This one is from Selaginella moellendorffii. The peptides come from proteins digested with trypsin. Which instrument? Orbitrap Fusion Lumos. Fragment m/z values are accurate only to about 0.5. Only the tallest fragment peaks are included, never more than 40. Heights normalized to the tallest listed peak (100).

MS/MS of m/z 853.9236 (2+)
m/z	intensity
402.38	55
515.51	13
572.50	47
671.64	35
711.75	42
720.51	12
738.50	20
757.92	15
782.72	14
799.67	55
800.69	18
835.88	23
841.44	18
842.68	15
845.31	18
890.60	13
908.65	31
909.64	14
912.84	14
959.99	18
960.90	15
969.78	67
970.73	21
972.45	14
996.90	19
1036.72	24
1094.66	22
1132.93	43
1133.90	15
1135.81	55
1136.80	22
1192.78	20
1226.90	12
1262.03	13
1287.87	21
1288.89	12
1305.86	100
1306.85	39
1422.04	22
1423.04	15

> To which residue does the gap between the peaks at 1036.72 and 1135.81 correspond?
The peaks are 99.09 apart, matching valine (V) with residue mass 99.07.

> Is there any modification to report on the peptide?
None.

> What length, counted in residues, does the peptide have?
16 residues.

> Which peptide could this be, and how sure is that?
{"SGWDEYGIQVGLPSAK": "99%"}

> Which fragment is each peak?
{"402.38": "y4", "515.51": "y5", "572.50": "y6", "671.64": "y7", "799.67": "y8", "912.84": "y9", "969.78": "y10", "1132.93": "y11", "1262.03": "y12", "738.50": "b6", "908.65": "b8", "1036.72": "b9", "1135.81": "b10", "1192.78": "b11", "1305.86": "b12", "720.51": "b6-H2O", "890.60": "b8-H2O", "1287.87": "b12-H2O", "845.31": "precursor-H2O++", "800.69": "y8 iso1", "909.64": "b8 iso1", "970.73": "y10 iso1", "1133.90": "y11 iso1", "1136.80": "b10 iso1", "1288.89": "b12-H2O iso1", "1306.85": "b12 iso1"}

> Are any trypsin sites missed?
None were missed.

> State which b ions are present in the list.
b6, b8, b9, b10, b11 and b12.

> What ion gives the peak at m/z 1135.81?
Peak at m/z 1135.81, assigned b10: the first 10 residues (SGWDEYGIQV), charge 1+.

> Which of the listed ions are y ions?
y4, y5, y6, y7, y8, y9, y10, y11 and y12.